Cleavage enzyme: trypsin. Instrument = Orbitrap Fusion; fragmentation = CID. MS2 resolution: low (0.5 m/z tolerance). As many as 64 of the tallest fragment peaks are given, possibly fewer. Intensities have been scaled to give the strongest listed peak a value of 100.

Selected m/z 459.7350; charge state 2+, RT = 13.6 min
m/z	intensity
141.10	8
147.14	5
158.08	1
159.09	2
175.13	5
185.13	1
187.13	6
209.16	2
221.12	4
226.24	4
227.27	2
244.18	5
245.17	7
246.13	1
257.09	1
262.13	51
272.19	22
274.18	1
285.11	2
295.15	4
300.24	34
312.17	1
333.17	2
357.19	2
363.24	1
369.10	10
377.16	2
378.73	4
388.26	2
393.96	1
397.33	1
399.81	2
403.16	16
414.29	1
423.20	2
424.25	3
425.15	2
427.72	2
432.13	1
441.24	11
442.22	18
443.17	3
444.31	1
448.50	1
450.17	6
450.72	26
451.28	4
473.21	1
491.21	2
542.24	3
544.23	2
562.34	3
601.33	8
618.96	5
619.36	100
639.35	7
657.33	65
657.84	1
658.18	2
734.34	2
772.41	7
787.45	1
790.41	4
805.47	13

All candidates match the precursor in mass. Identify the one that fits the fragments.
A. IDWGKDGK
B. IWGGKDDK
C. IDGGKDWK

Choose B, IWGGKDDK. Totals of matched b and y ions: 5 for A, 13 for B and 6 for C.

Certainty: high
Annotated peaks: y6 = 619.36; b6 = 657.33; y2 = 262.13; b2 = 300.24; precursor-H2O^2 = 450.72; a2 = 272.19; y7^2 = 403.16; y7 = 805.47; y6-H2O = 601.33; b6-H2O = 639.35; y2-NH3 = 245.17; b7 = 772.41; y1 = 147.14; y5 = 562.34; b5 = 542.24